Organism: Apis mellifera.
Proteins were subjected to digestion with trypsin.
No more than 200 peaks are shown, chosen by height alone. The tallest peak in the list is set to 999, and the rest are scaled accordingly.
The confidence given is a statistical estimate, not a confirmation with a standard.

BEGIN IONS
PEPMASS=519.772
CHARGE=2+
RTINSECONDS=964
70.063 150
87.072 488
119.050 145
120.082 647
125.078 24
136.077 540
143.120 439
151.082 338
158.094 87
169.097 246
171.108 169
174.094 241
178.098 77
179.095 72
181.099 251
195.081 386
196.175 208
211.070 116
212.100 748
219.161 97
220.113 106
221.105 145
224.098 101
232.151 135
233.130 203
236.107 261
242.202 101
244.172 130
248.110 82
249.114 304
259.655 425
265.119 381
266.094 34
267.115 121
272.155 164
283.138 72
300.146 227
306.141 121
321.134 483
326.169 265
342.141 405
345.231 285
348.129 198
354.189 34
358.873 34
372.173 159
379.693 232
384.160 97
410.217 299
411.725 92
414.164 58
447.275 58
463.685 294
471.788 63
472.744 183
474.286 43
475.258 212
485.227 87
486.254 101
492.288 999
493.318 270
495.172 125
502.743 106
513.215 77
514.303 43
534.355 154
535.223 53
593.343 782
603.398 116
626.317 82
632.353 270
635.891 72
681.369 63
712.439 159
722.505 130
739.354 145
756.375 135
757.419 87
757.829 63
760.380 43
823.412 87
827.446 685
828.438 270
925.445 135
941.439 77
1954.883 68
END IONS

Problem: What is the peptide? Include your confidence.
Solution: NPAYTFGIR
Confidence in the match: almost certain
Other contenders: none

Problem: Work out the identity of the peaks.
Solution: 70.063 imm(P) | 120.082 imm(F) | 136.077 imm(Y) | 158.094 y1-NH3 | 195.081 b2-NH3 | 212.100 b2 | 265.119 b3-H2O | 283.138 b3 | 306.141 internal TFG | 345.231 y3 | 475.258 y4-NH3 | 492.288 y4 | 593.343 y5 | 739.354 y6-NH3 | 756.375 y6 | 827.446 y7 | 828.438 y7 13C

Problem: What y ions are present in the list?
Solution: y3, y4, y5, y6 and y7.

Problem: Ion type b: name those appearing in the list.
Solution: b2 and b3.